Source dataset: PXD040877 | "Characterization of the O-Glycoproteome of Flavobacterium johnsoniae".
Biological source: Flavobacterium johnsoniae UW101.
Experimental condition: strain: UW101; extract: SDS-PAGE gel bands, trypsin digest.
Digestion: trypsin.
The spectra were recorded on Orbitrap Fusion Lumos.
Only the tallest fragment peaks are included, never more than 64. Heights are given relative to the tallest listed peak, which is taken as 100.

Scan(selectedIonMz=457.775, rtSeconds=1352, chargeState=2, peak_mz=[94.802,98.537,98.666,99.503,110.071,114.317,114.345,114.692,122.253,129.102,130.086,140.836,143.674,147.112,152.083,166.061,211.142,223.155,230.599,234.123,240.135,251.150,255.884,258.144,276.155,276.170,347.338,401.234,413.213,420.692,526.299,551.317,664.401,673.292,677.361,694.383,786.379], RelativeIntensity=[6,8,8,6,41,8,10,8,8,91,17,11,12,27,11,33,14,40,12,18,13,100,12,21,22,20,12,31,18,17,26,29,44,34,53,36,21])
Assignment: IHIFKEK
Conf.: 0.98
Monoisotopic mass: 913.5385 Da; Intensity explained: 54%; Bond coverage: 5 of 6; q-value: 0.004; Species: Flavobacterium johnsoniae; Stretches of unproven order: F4-K5
Explained peaks: 251.150 -> b2, 129.102 -> y1-H2O, 664.401 -> y5, 110.071 -> imm(H), 223.155 -> a2, 401.234 -> y6(2+), 551.317 -> y4, 147.112 -> y1, 276.155 -> y2, 258.144 -> y2-H2O, 276.170 -> int(FK), 130.086 -> y1-NH3